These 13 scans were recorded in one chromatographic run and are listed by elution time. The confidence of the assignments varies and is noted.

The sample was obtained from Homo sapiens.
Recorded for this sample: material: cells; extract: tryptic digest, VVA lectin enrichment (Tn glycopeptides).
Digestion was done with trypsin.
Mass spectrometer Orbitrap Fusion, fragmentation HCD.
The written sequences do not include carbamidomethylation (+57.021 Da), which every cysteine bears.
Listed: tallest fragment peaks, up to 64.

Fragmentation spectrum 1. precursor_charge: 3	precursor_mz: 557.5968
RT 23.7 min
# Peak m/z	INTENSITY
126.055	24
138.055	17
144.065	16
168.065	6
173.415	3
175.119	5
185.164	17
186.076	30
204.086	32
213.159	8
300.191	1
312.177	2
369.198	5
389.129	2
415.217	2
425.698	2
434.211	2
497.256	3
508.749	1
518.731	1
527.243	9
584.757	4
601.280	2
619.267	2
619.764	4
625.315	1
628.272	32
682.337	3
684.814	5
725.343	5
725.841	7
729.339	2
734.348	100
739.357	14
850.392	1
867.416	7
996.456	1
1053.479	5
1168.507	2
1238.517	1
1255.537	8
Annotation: 734.348 -> Y0^2; 628.272 -> y12^2; 204.086 -> ox HexNAc; 186.076 -> ox HexNAc-H2O; 185.164 -> a2; 138.055 -> ox HexNAc fragment; 144.065 -> ox HexNAc fragment; 739.357 -> y7; 527.243 -> y10^2; 213.159 -> b2; 1255.537 -> y12; 867.416 -> y8; 168.065 -> ox HexNAc-2H2O; 1053.479 -> y10; 369.198 -> y3; 175.119 -> y1; 684.814 -> y13^2; 584.757 -> y11^2; 619.764 -> y12-17^2; 497.256 -> y4; 682.337 -> y6; 312.177 -> y2; 619.267 -> y12-18^2; 434.211 -> y8^2; 729.339 -> b7; 1168.507 -> y11; 601.280 -> b6; 415.217 -> b4; 425.698 -> y8-17^2; 389.129 -> internal SDGE; 300.191 -> b3; 996.456 -> y9; 518.731 -> y10-17^2; 625.315 -> y5; 850.392 -> y8-17; 1238.517 -> y12-17
Top hit: VIS[+203.0794]DGEQGGQQGHR
P(correct): 90%
Calculated monoisotopic mass: 1669.7656 Da
Mass error: +1.8 ppm

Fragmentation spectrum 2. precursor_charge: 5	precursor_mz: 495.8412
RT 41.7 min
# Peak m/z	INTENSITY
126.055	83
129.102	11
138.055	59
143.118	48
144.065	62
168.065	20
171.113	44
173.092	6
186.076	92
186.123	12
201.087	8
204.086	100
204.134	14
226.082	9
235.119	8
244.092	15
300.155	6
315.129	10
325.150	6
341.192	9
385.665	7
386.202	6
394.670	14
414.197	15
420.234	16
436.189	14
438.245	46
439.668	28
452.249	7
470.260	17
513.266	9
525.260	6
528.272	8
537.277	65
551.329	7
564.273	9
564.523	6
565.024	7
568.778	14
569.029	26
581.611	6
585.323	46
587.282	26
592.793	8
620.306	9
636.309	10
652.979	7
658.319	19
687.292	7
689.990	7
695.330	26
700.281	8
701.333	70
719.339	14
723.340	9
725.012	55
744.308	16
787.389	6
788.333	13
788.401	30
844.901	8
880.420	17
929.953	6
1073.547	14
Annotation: 204.086 -> ox HexNAc; 186.076 -> ox HexNAc-H2O; 701.333 -> y19^3; 537.277 -> y10^2; 144.065 -> ox HexNAc fragment; 138.055 -> ox HexNAc fragment; 725.012 -> y20^3; 143.118 -> a2; 438.245 -> y4; 171.113 -> b2; 569.029 -> Y0^4 iso1; 587.282 -> y16^3; 168.065 -> ox HexNAc-2H2O; 658.319 -> y18^3; 880.420 -> y16^2; 420.234 -> y4-18; 414.197 -> b4; 244.092 -> internal EN; 204.134 -> y2; 568.778 -> Y0^4; 1073.547 -> y10; 186.123 -> y2-18; 129.102 -> y1-18; 315.129 -> internal AEN; 636.309 -> internal PSSNHI; 620.306 -> y17^3; 723.340 -> y13^2; 341.192 -> y3; 513.266 -> b5; 226.082 -> internal EN-18; 844.901 -> y15^2; 201.087 -> internal AE; 592.793 -> y11-18^2; 528.272 -> y10-18^2; 235.119 -> internal PH; 551.329 -> y5; 386.202 -> a4; 300.155 -> b3; 525.260 -> y14^3; 173.092 -> internal AE-28; 787.389 -> y14^2; 929.953 -> y17^2
Top hit: VAENVADKNEEPSSNHIPHGK and O-linked sugar of composition HexNAc1 (+203.079 Da), position not fixed by the fragments
P(correct): 90%

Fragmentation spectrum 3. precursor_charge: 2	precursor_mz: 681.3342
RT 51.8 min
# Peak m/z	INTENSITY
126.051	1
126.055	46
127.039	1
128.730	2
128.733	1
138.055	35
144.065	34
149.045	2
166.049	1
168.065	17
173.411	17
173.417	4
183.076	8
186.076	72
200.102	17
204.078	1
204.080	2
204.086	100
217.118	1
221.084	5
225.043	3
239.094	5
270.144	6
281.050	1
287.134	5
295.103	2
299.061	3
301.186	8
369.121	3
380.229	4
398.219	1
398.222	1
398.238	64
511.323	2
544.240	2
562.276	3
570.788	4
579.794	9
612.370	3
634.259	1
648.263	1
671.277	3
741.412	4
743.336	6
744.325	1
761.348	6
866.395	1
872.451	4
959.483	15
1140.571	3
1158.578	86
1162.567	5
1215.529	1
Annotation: 204.086 -> ox HexNAc; 1158.578 -> Y0; 186.076 -> ox HexNAc-H2O; 398.238 -> y4; 138.055 -> ox HexNAc fragment; 144.065 -> ox HexNAc fragment; 168.065 -> ox HexNAc-2H2O; 200.102 -> b2; 959.483 -> y9; 579.794 -> Y0^2; 183.076 -> b2-17; 301.186 -> y3; 761.348 -> b7; 743.336 -> b7-18; 287.134 -> b3; 741.412 -> y7; 872.451 -> y8; 380.229 -> y4-18; 612.370 -> y6; 511.323 -> y5; 648.263 -> b6; 744.325 -> b7-17
Top hit: AQSMETLPPGK with O-linked sugar of composition HexNAc1 (+203.079 Da); the site is not settled
P(correct): 90%

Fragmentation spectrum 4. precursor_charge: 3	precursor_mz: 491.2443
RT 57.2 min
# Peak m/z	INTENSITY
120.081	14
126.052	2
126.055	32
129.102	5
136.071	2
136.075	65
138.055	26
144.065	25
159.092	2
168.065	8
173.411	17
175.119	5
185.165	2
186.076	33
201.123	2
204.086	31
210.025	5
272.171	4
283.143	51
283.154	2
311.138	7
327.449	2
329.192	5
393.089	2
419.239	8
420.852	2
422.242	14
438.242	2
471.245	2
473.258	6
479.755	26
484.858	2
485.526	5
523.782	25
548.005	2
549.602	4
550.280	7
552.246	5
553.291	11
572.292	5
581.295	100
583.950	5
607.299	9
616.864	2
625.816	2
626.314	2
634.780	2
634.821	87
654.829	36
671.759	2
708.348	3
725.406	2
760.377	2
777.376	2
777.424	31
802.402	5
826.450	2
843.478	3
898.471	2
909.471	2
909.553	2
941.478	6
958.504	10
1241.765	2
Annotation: 634.821 -> Y0^2; 136.075 -> imm(Y); 283.143 -> a2; 186.076 -> ox HexNAc-H2O; 204.086 -> ox HexNAc; 479.755 -> y9^2; 138.055 -> ox HexNAc fragment; 144.065 -> ox HexNAc fragment; 422.242 -> y8^2; 120.081 -> imm(F); 553.291 -> y10^2; 958.504 -> y9; 168.065 -> ox HexNAc-2H2O; 311.138 -> b2; 941.478 -> y9-17; 329.192 -> y3; 175.119 -> y1; 843.478 -> y8; 826.450 -> y8-17; 725.406 -> y7-17; 471.245 -> y9-17^2
Top hit: YFDTAVSRPGR with O-linked sugar of composition HexNAc1 (+203.079 Da); the site is not settled
P(correct): 90%

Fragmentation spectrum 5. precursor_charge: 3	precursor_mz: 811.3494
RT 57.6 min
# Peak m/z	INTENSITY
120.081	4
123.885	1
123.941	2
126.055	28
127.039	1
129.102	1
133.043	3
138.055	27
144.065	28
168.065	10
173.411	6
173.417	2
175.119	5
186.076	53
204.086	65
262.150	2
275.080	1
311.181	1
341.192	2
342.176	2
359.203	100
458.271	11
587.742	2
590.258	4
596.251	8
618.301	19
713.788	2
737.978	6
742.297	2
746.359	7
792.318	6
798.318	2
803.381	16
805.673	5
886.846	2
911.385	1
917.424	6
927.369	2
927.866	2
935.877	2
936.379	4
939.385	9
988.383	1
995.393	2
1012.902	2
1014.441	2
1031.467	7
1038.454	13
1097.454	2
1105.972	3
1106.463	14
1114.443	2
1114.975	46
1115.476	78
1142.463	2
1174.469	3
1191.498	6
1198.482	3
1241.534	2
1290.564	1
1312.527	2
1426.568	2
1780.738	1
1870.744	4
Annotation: 359.203 -> y3; 1115.476 -> Y0^2 iso1; 204.086 -> ox HexNAc; 186.076 -> ox HexNAc-H2O; 1114.975 -> Y0^2; 144.065 -> ox HexNAc fragment; 138.055 -> ox HexNAc fragment; 618.301 -> y5; 803.381 -> y7; 1038.454 -> b9; 458.271 -> y4; 168.065 -> ox HexNAc-2H2O; 939.385 -> b8; 596.251 -> y10^2; 1031.467 -> y9; 746.359 -> y6; 792.318 -> b7; 1191.498 -> y10; 917.424 -> y8; 175.119 -> y1; 1870.744 -> b16; 590.258 -> b5; 120.081 -> imm(F); 1198.482 -> b10; 133.043 -> imm(C(cam)); 1174.469 -> y10-17; 341.192 -> y3-18; 927.866 -> b16-17^2 iso1; 1426.568 -> b12; 587.742 -> y10-17^2; 742.297 -> b13^2; 262.150 -> y2; 342.176 -> y3-17; 927.369 -> b16-17^2; 1312.527 -> b11; 935.877 -> b16^2; 1014.441 -> y9-17; 713.788 -> b12^2; 911.385 -> y16-18^2; 275.080 -> internal CN; 1290.564 -> y11
Top hit: KTCAESDFVCNNGQCVPSR and O-linked sugar of composition HexNAc1 (+203.079 Da), position not fixed by the fragments
P(correct): 90%

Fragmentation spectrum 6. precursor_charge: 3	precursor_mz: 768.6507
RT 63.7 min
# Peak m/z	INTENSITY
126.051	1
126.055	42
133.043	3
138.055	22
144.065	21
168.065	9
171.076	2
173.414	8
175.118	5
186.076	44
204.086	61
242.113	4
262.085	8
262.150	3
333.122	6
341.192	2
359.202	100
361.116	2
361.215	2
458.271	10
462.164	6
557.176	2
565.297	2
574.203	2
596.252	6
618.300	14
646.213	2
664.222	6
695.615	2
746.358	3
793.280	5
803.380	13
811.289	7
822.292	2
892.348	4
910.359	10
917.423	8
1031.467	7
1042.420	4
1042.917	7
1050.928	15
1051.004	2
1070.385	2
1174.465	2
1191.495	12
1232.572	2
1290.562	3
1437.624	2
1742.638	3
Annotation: 359.202 -> y3; 204.086 -> ox HexNAc; 186.076 -> ox HexNAc-H2O; 138.055 -> ox HexNAc fragment; 144.065 -> ox HexNAc fragment; 1050.928 -> Y0^2; 618.300 -> y5; 803.380 -> y7; 1191.495 -> y10; 458.271 -> y4; 910.359 -> b8; 168.065 -> ox HexNAc-2H2O; 262.085 -> b2; 917.423 -> y8; 811.289 -> b7; 1031.467 -> y9; 596.252 -> y10^2; 462.164 -> b4; 333.122 -> b3; 664.222 -> b6; 793.280 -> b7-18; 175.118 -> y1; 892.348 -> b8-18; 133.043 -> imm(C(cam)); 746.358 -> y6; 1290.562 -> y11; 1742.638 -> b15; 262.150 -> y2; 1174.465 -> y10-17; 361.116 -> internal CAE; 1070.385 -> b9; 341.192 -> y3-18; 1437.624 -> y12; 646.213 -> b6-18
Top hit: TCAESDFVCNNGQCVPSR with O-linked sugar of composition HexNAc1 (+203.079 Da); the site is not settled
P(correct): 90%

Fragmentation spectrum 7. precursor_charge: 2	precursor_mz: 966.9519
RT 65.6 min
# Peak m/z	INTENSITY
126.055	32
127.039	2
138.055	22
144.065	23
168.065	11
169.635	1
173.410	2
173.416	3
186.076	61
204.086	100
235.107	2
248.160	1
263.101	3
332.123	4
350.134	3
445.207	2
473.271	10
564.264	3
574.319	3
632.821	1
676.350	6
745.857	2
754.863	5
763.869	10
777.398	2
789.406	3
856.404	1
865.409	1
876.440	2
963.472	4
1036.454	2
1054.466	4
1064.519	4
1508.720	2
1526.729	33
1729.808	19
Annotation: 204.086 -> ox HexNAc; 186.076 -> ox HexNAc-H2O; 1526.729 -> Y0; 144.065 -> ox HexNAc fragment; 138.055 -> ox HexNAc fragment; 1729.808 -> Y1; 168.065 -> ox HexNAc-2H2O; 763.869 -> Y0^2; 473.271 -> y5; 963.472 -> y10; 332.123 -> b3-18; 1064.519 -> y11; 1054.466 -> b10; 574.319 -> y6; 564.264 -> b5; 350.134 -> b3; 263.101 -> b2; 789.406 -> y8; 876.440 -> y9; 445.207 -> b4-18; 235.107 -> a2; 1036.454 -> b10-18; 248.160 -> y2; 632.821 -> y13^2; 865.409 -> Y1^2
Top hit: DFSLTSSSQTPGATK + O-linked sugar of composition HexNAc2 (+406.159 Da) (site open)
P(correct): 90%

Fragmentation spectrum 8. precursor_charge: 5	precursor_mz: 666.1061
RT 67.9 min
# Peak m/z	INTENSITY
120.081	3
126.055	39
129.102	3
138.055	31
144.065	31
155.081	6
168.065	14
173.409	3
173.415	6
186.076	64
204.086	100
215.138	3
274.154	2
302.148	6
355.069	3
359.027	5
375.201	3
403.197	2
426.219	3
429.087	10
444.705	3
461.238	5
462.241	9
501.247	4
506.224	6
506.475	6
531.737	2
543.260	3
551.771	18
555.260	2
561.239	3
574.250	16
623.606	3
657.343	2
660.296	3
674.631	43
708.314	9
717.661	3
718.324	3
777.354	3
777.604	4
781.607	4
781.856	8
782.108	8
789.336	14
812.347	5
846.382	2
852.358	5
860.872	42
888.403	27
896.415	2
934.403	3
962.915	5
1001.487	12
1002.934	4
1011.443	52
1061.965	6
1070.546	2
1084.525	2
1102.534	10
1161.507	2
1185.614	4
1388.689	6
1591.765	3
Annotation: 204.086 -> ox HexNAc; 186.076 -> ox HexNAc-H2O; 1011.443 -> y17^2; 674.631 -> y17^3; 860.872 -> y14^2; 144.065 -> ox HexNAc fragment; 138.055 -> ox HexNAc fragment; 888.403 -> b8; 551.771 -> b10^2; 574.250 -> y14^3; 789.336 -> b7; 168.065 -> ox HexNAc-2H2O; 1001.487 -> b9; 1102.534 -> b10; 708.314 -> y18^3; 781.856 -> Y0^4 iso1; 782.108 -> Y0^4 iso2; 302.148 -> internal PGF; 1061.965 -> y18^2; 155.081 -> internal PG; 962.915 -> y16^2; 812.347 -> y13^2; 852.358 -> y14-17^2; 781.607 -> Y0^4; 501.247 -> b9^2; 1002.934 -> y17-17^2; 444.705 -> b8^2; 120.081 -> imm(F); 215.138 -> internal IT; 718.324 -> y5; 426.219 -> y3; 934.403 -> y15^2; 543.260 -> b10-17^2; 561.239 -> internal PPNHD; 660.296 -> b6; 846.382 -> y6; 403.197 -> internal TPGF; 555.260 -> y4; 1084.525 -> b10-18
Top hit: KSNENSEVITPGFPPNHDQGEQYEHNR and O-linked sugar of composition HexNAc1 (+203.079 Da), position not fixed by the fragments
P(correct): 90%

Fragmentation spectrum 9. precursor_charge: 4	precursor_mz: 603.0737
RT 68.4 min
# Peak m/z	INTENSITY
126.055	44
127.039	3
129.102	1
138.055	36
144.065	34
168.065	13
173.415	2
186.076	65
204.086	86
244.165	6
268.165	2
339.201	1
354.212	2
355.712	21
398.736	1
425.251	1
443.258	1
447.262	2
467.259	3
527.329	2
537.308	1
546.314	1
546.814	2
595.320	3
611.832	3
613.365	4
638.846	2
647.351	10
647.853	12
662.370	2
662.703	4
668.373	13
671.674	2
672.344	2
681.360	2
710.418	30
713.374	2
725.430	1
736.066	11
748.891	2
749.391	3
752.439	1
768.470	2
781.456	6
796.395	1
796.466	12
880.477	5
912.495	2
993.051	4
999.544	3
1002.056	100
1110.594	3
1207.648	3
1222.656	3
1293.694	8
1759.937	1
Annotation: 1002.056 -> Y0^2; 204.086 -> ox HexNAc; 186.076 -> ox HexNAc-H2O; 138.055 -> ox HexNAc fragment; 144.065 -> ox HexNAc fragment; 710.418 -> y7; 355.712 -> y7^2; 168.065 -> ox HexNAc-2H2O; 668.373 -> Y0^3; 796.466 -> b7; 647.853 -> b12^2 iso1; 736.066 -> Y1^3; 647.351 -> b12^2; 1293.694 -> b12; 244.165 -> y2; 781.456 -> y8; 880.477 -> b17^2; 613.365 -> y6; 467.259 -> internal PGLAQ; 1110.594 -> y11; 611.832 -> b11^2; 1207.648 -> y12; 1222.656 -> b11; 595.320 -> y12-18^2; 768.470 -> a7; 527.329 -> b4; 447.262 -> b8^2; 912.495 -> y9; 681.360 -> y14-18^2; 268.165 -> internal PGL; 354.212 -> b6-18^2; 1759.937 -> b17; 339.201 -> internal APGL; 398.736 -> b7^2; 546.314 -> b10^2; 129.102 -> y1-18; 537.308 -> b10-18^2; 425.251 -> y4-18; 443.258 -> y4; 725.430 -> b6
Top hit: KRLEPTAPPTMAPGLAQPK and O-linked sugar of composition HexNAc2 (+406.159 Da), position not fixed by the fragments
P(correct): 90%

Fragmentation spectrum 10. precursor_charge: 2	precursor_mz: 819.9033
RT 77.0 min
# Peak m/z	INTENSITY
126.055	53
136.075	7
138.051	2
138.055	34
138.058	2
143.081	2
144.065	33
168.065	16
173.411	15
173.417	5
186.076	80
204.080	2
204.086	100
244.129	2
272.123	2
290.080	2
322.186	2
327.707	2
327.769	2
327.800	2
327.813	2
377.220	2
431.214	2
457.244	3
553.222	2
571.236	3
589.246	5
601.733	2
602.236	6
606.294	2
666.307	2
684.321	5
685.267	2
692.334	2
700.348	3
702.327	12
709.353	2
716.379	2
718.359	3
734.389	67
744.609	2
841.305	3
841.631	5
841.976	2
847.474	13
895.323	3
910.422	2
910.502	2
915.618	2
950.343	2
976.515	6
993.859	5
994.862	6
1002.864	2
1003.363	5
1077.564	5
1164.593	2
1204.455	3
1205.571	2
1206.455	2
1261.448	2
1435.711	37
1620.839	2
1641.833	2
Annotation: 204.086 -> ox HexNAc; 186.076 -> ox HexNAc-H2O; 734.389 -> y6; 1435.711 -> Y0; 138.055 -> ox HexNAc fragment; 144.065 -> ox HexNAc fragment; 168.065 -> ox HexNAc-2H2O; 847.474 -> y7; 702.327 -> b7; 136.075 -> imm(Y); 976.515 -> y8; 684.321 -> b7-18; 1077.564 -> y9; 589.246 -> b6; 718.359 -> Y0^2; 457.244 -> internal PPYV; 571.236 -> b6-18; 1164.593 -> y10; 143.081 -> b2; 272.123 -> b3; 377.220 -> y3; 431.214 -> internal STEI; 244.129 -> a3
Top hit: AAESTEIPPYVMK + O-linked sugar of composition HexNAc1 (+203.079 Da) (site open)
P(correct): 90%

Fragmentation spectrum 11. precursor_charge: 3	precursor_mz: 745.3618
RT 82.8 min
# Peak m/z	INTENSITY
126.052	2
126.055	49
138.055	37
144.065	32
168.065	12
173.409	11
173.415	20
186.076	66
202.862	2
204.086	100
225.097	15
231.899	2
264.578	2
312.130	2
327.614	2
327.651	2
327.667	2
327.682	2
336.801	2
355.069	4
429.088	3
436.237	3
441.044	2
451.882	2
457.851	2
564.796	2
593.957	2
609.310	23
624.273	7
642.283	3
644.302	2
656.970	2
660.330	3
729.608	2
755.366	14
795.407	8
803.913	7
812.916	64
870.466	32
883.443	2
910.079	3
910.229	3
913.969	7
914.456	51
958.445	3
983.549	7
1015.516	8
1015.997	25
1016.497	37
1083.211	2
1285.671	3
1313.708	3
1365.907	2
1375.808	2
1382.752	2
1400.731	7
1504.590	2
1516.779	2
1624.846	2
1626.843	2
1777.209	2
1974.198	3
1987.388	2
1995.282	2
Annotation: no ion series assigned
Top hit: no confident match

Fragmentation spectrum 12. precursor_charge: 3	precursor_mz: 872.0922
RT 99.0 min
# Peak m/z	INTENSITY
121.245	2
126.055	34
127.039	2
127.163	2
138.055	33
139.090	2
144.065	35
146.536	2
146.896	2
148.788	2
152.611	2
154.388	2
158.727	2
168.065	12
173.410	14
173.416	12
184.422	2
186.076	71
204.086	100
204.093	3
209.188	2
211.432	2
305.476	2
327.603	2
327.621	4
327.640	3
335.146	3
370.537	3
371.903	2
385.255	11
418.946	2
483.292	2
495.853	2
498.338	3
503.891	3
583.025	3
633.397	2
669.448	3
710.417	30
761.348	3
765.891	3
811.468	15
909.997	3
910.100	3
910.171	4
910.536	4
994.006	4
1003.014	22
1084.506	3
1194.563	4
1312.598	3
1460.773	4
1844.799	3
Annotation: no ion series assigned
Top hit: unassigned

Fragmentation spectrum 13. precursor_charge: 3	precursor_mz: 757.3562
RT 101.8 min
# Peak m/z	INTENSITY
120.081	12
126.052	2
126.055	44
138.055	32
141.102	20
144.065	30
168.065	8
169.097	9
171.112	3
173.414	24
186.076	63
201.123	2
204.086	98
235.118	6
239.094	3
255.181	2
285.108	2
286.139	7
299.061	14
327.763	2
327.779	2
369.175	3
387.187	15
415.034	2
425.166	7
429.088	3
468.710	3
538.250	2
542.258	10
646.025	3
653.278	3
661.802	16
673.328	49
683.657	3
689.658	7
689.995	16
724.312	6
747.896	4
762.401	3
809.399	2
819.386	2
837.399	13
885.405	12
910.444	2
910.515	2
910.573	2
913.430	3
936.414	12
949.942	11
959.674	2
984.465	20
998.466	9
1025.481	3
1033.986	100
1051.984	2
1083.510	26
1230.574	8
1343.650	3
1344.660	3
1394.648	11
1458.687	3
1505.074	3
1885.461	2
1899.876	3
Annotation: 1033.986 -> Y0^2; 204.086 -> ox HexNAc; 186.076 -> ox HexNAc-H2O; 673.328 -> y5; 138.055 -> ox HexNAc fragment; 144.065 -> ox HexNAc fragment; 1083.510 -> y9; 984.465 -> b9; 141.102 -> a2; 837.399 -> b8; 885.405 -> y7; 120.081 -> imm(F); 1394.648 -> b13; 949.942 -> y16^2; 542.258 -> y9^2; 169.097 -> b2; 998.466 -> y17^2; 168.065 -> ox HexNAc-2H2O; 1230.574 -> y10; 425.166 -> internal PPDD; 689.658 -> Y0^3; 724.312 -> b7; 235.118 -> internal PH; 653.278 -> internal PPDDLD; 1458.687 -> y12; 1344.660 -> y11 iso1; 1343.650 -> y11; 819.386 -> b8-18; 809.399 -> a8; 538.250 -> internal PPDDL
Top hit: APPDDLDLFPT[+203.0794]PDPHYEK
P(correct): 90%
Calculated monoisotopic mass: 2269.0427 Da
Mass error: +1.8 ppm